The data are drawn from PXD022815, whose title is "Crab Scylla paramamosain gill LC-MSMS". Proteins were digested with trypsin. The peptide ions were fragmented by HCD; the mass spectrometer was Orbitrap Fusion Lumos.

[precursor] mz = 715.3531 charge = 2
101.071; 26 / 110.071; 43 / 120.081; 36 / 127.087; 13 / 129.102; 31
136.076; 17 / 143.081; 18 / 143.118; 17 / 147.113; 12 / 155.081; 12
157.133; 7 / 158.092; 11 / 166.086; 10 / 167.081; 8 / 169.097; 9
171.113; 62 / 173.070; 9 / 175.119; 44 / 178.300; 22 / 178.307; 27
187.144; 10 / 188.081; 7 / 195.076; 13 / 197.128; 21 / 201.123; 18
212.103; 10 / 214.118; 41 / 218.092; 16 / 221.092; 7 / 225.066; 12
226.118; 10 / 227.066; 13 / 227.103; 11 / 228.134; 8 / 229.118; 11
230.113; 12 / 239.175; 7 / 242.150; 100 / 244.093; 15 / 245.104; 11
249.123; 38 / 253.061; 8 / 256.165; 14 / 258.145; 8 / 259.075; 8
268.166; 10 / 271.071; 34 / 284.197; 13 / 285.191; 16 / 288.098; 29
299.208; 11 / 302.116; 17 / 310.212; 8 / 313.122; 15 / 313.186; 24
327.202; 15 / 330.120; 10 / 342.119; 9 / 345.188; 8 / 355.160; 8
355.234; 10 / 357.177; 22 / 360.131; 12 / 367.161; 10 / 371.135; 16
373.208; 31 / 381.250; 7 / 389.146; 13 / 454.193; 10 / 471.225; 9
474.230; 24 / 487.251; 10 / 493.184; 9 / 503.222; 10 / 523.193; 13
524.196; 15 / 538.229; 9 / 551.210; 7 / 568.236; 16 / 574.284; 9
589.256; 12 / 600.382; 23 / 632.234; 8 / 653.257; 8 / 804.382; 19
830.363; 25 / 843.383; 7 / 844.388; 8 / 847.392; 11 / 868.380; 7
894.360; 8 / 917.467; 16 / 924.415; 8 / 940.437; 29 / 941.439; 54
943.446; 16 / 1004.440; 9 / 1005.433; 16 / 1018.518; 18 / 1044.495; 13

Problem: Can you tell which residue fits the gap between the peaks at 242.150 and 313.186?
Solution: Gap of 71.036 observed, consistent with residue mass 71.037 for alanine (A).

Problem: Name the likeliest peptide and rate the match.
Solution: VAAALPGM(ox)ESNPEK
Confidence: 99%

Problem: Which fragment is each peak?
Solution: {"y(1)-H2O": 129.10, "a(2)": 143.12, "y(1)": 147.11, "b(2)": 171.11, "b(3)": 242.15, "y(2)-H2O": 258.15, "a(4)": 285.19, "b(4)": 313.19, "y(3)": 373.21, "y(8)(2+)": 454.19, "y(4)": 487.25, "y(5)": 574.28, "y(8)-CH4SO": 843.38, "y(9)-CH4SO": 940.44, "b(10)": 943.45, "y(9)": 1004.44}

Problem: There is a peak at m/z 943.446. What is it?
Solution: The peak at m/z 943.446 belongs to b(10), i.e. the first 10 residues (VAAALPGMES), charge 1+.